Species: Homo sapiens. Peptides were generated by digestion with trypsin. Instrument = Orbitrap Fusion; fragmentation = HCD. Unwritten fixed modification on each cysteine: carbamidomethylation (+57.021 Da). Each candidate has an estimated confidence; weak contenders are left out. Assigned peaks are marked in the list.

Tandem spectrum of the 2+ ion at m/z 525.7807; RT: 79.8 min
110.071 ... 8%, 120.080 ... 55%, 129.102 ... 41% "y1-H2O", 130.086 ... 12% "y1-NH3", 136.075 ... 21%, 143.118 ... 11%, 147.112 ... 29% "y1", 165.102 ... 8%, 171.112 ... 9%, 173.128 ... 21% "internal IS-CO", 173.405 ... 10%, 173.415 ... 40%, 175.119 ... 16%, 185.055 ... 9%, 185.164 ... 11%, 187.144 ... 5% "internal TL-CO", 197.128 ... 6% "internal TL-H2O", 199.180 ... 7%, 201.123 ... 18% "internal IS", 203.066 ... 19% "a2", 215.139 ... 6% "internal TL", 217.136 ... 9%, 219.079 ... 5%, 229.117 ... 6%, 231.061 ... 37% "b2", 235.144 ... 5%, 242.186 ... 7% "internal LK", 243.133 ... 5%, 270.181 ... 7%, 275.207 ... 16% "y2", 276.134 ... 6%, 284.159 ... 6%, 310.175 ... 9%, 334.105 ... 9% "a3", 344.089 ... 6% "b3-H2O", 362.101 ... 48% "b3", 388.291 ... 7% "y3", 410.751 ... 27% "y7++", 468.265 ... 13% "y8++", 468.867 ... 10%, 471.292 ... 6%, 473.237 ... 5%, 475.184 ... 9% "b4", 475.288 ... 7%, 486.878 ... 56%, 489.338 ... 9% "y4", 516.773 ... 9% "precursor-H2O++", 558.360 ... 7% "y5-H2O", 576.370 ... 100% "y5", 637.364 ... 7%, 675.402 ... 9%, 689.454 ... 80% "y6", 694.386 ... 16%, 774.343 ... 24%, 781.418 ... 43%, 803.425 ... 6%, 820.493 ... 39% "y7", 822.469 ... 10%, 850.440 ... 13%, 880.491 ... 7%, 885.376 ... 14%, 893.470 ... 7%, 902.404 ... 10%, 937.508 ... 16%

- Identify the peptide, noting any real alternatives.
  DDMISTLKK
Confidence in the match: 99%

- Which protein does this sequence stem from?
  T-complex protein 1 subunit gamma (CCT3, P49368), residues 131 to 139.